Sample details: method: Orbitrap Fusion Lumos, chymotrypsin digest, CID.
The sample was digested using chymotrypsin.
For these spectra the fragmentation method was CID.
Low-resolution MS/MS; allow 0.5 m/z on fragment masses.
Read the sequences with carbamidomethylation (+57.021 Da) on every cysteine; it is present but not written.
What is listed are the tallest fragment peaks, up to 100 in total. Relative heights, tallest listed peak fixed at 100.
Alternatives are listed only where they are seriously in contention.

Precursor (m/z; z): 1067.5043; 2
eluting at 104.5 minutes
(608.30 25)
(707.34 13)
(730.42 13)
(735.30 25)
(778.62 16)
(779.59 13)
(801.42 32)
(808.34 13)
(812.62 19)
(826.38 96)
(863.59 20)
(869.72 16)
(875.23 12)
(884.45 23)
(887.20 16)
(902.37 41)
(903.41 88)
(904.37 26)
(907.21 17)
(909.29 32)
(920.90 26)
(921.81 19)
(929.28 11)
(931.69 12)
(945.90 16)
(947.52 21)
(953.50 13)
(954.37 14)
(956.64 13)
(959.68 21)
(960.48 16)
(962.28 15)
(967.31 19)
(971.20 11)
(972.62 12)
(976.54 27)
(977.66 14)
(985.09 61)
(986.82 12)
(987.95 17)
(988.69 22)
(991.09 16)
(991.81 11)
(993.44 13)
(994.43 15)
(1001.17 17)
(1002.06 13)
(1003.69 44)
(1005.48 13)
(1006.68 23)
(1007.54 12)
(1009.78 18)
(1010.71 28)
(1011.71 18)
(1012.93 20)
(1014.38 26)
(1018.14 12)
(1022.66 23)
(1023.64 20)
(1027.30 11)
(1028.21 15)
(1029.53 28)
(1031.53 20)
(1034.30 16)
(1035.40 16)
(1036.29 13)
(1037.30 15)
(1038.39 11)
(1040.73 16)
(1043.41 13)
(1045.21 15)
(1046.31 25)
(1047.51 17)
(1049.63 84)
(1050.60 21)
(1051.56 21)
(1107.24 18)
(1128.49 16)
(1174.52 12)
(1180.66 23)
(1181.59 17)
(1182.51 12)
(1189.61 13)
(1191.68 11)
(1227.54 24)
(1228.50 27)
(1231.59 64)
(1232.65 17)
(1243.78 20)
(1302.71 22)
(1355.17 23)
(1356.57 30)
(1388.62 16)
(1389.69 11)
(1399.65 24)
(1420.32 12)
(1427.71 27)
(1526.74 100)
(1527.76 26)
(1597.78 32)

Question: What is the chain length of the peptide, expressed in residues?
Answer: A total of 19 residues.

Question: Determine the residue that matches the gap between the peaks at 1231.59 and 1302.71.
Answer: They sit 71.12 apart, and that matches alanine (A) (residue mass 71.04).

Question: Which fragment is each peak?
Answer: y5 (608.30); y6 +V (707.34); y11 (1231.59); y12 +A (1302.71); y13 +P (1399.65); b6 (735.30); b8 +PA (903.41); b10 +PQ (1128.49); b11 +V (1227.54); b12 +E (1356.57); b13 +A (1427.71); b14 +V (1526.74); b15 +A (1597.78); b18++ +QDQ (985.09); b8 M+1 (904.37); y11 M+1 (1232.65); b14 M+1 (1527.76)

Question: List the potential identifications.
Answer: AQHPDWPAPQVEAVAQDQF
Reliability: very high

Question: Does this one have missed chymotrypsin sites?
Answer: Missed sites: 0.

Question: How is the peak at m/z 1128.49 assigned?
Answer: That peak, m/z 1128.49, is b10: the first 10 residues (AQHPDWPAPQ), charge 1+.

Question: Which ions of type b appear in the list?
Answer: b6, b8, b10, b11, b12, b13, b14, b15 and b18.